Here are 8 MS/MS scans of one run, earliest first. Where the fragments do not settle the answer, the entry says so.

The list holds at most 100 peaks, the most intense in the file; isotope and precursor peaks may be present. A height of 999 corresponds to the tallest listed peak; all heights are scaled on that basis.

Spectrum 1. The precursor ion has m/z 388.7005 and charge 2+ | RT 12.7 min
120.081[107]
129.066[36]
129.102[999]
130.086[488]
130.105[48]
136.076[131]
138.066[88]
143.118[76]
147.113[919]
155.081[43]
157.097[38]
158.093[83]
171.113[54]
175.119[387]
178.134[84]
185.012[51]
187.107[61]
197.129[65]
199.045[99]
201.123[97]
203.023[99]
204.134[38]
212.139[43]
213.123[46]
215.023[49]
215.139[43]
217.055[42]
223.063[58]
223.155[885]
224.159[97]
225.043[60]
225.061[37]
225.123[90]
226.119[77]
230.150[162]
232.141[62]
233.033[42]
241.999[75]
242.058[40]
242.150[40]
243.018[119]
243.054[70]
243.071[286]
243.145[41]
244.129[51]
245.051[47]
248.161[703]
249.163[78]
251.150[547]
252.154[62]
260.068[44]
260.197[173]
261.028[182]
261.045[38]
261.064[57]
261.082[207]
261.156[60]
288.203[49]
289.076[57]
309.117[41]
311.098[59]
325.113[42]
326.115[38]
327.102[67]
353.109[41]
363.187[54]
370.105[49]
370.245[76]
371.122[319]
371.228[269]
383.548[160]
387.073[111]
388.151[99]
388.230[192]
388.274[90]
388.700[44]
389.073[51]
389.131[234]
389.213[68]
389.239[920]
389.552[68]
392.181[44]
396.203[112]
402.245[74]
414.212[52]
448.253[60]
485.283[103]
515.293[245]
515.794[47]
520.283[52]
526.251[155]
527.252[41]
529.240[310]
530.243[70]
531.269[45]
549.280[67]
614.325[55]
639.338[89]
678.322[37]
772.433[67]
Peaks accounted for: nothing assigned
Putative IDs: not identified

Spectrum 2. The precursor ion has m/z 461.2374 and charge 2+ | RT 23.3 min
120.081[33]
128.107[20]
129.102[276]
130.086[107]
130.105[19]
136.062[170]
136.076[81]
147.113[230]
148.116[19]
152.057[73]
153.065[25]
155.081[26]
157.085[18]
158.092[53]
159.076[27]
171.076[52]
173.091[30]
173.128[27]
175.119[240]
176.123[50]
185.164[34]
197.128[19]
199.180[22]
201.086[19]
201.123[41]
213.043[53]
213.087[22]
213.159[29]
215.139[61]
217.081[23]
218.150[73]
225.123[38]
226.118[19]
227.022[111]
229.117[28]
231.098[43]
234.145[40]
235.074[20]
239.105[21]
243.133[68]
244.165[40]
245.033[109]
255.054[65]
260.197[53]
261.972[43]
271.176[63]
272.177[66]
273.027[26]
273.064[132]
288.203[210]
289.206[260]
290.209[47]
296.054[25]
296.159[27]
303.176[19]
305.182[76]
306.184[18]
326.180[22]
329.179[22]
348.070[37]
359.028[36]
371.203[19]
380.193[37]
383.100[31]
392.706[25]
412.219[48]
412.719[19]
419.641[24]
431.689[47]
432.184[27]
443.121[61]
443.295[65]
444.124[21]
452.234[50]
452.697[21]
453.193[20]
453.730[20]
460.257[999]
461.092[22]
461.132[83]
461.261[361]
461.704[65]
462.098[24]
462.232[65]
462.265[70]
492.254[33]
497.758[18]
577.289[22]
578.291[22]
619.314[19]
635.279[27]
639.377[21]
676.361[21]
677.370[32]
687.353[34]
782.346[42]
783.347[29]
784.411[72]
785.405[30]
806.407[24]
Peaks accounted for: nothing assigned
Putative IDs: no confident match

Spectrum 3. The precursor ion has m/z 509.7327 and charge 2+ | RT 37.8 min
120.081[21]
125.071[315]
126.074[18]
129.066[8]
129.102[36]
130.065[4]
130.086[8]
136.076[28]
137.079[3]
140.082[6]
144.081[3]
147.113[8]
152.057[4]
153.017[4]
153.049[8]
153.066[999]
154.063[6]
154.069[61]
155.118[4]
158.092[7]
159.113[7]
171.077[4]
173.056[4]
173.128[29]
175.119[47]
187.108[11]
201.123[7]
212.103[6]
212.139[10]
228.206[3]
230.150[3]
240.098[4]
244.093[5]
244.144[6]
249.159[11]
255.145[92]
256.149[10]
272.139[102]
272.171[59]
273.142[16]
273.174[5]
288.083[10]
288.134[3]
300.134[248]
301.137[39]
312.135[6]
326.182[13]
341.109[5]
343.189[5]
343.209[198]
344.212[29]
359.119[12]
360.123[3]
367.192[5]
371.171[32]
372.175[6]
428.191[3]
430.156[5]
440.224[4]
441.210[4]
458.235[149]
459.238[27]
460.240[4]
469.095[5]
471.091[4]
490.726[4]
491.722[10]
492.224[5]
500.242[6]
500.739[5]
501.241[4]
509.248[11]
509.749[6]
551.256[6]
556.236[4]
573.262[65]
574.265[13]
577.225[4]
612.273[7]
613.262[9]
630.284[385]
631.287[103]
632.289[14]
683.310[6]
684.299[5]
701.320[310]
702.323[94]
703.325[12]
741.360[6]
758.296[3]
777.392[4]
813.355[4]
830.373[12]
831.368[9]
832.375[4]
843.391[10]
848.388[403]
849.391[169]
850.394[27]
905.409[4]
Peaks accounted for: nothing assigned
Putative IDs: no reliable match

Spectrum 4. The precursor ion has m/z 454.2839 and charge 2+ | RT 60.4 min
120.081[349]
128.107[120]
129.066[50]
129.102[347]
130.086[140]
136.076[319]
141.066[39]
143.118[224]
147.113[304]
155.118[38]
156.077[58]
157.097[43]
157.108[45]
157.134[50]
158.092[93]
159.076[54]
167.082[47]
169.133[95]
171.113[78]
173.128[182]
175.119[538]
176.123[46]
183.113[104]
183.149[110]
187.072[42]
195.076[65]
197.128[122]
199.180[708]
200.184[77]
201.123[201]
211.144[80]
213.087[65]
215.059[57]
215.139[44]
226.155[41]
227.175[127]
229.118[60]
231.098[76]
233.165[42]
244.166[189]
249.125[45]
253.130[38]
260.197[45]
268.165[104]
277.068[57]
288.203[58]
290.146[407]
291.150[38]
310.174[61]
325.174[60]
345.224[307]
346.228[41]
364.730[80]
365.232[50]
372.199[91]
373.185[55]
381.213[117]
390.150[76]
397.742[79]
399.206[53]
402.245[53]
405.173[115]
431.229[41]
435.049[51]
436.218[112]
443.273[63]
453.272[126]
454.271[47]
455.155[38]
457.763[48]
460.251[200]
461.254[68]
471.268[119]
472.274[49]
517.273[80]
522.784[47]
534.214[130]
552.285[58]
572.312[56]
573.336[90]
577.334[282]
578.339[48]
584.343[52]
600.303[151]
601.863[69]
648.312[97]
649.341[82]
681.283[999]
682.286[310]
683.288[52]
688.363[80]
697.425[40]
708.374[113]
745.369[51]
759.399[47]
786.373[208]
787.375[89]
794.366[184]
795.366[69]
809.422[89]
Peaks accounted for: nothing assigned
Putative IDs: no confident match

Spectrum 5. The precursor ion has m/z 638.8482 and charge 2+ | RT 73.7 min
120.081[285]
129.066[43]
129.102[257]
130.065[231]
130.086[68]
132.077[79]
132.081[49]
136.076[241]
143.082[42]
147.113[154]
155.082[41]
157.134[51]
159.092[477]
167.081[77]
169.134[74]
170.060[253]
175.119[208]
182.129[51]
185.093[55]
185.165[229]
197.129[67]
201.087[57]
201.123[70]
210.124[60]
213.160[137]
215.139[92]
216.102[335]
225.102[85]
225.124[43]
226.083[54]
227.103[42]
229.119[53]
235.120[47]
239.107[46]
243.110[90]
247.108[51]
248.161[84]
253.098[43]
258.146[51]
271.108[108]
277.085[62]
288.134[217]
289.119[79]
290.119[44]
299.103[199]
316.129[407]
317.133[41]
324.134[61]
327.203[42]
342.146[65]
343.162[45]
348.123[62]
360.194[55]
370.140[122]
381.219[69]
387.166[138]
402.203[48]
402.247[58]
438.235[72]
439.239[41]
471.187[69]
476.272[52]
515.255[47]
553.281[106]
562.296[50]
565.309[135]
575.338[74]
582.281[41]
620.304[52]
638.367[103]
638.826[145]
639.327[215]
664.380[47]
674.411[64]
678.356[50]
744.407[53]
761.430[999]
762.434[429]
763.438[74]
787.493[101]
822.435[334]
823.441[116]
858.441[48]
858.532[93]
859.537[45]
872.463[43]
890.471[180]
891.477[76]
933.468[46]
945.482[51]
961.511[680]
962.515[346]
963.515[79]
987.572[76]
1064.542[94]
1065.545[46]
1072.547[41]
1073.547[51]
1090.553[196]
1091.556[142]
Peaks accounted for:
147.11  y1 +K
248.16  y2 +T
476.27  y4 +EV
575.34  y5 +V
674.41  y6 +V
787.49  y7 +L
858.53  y8 +A
987.57  y9 +E
143.08  b2 +AA
129.10  y1-H2O
130.09  y1-NH3
859.54  y8 iso1
Putative IDs:
- AAM(+15.99)EALVVEVTK, very likely
Monoisotopic mass: 1275.6744 Da
Error: +5.8 ppm
Organism: Homo sapiens
Probably co-isolated: WEAEPVYVQR, 2+, precursor 638.82. Ions: y1 175.12, b2 316.13, b3 387.17, y3 402.25, y4 565.31, y5 664.38, y6 761.43, y7 890.47, y8 961.51, y9 1090.55

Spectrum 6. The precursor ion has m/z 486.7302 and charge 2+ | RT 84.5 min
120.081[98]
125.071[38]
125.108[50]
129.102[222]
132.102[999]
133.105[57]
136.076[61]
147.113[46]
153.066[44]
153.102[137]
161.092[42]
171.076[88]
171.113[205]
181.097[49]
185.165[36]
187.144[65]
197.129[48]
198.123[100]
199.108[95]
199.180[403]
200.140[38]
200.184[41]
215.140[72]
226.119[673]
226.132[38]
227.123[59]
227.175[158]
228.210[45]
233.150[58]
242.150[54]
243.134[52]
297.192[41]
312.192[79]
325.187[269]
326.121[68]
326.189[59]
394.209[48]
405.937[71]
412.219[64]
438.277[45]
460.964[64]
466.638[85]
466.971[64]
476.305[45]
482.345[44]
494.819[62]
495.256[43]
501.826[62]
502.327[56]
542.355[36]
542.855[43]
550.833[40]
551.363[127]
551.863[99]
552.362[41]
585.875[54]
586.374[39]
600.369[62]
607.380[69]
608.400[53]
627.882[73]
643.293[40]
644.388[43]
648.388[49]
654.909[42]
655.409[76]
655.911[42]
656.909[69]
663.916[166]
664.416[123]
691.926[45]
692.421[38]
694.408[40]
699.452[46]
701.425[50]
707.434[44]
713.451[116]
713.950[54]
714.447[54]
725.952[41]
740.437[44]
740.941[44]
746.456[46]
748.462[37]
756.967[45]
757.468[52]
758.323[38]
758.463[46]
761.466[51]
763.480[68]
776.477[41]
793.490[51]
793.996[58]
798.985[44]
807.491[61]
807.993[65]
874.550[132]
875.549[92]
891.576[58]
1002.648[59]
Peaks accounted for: nothing assigned
Putative IDs: not identified

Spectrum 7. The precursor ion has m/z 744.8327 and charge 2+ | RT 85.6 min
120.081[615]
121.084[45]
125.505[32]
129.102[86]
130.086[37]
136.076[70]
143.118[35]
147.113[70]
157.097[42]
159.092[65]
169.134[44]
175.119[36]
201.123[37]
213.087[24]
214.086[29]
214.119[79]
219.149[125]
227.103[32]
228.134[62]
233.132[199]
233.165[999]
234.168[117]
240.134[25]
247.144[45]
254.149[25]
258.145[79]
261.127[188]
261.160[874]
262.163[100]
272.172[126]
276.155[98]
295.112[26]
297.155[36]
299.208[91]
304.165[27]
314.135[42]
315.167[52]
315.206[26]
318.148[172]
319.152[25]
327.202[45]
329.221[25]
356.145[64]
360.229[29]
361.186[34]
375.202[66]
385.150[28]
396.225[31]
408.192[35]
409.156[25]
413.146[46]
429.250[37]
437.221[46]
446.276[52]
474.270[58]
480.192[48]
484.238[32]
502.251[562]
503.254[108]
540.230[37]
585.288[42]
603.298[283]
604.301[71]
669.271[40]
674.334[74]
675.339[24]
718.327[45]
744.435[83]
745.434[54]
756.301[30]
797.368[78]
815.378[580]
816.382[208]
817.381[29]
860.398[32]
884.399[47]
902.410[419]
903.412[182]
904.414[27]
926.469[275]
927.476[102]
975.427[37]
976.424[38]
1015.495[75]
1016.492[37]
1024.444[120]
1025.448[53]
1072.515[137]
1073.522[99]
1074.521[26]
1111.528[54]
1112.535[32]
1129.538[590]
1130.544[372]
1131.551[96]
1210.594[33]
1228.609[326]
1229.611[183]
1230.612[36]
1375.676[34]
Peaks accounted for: nothing assigned
Putative IDs: no reliable match
A peptide near this m/z would explain some peaks: IFVGGLSPDTPEEK, 2+, precursor 744.88. Ions: y1 147.11, b2 261.16, y2 276.16, b3 360.23, b5 474.27, y4 502.25, y5 603.30, y6 718.33, y7 815.38, y8 902.41, y9 1015.50, y10 1072.52, y11 1129.54, y12 1228.61, y13 1375.68

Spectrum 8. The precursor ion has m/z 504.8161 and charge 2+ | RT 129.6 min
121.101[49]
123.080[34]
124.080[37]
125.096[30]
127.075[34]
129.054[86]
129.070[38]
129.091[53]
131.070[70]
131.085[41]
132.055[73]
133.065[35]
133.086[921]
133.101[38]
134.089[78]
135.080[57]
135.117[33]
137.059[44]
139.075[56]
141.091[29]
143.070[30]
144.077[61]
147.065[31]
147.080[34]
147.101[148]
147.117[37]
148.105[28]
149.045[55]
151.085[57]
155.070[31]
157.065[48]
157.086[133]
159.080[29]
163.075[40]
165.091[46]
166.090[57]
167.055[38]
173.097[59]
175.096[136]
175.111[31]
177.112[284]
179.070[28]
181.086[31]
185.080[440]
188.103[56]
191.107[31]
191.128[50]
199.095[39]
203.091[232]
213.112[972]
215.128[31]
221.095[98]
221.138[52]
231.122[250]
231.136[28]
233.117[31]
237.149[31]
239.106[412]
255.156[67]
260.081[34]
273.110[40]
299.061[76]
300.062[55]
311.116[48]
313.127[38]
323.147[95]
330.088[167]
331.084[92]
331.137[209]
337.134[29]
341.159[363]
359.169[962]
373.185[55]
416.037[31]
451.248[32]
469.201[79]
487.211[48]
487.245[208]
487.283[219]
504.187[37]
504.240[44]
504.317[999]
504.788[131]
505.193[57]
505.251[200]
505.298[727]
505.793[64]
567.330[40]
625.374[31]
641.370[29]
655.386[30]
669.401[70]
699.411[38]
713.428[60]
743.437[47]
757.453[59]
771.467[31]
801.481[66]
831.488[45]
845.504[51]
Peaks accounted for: nothing assigned
Putative IDs: unknown

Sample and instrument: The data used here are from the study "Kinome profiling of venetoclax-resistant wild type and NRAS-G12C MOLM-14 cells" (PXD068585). Sample species: Homo sapiens. The study asks how acute myeloid leukemia cells become resistant to venetoclax and gilteritinib, with RAS pathway stimulation as the suspected cause. Kinome profiling by multiplexed kinase inhibitor bead enrichment compared MOLM-14 cells with wild type or G12C-mutant NRAS, either treatment-naive or venetoclax resistant. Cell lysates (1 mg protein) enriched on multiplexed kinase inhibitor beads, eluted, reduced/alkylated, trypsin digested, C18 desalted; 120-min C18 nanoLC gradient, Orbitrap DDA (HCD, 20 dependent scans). Sample conditions: strain: MOLM-14; material: cells; genotype: NRAS G12C; extract: multiplexed kinase inhibitor bead enrichment. For digestion, trypsin was used. Spectra were acquired by HCD fragmentation; the instrument was Q Exactive HF.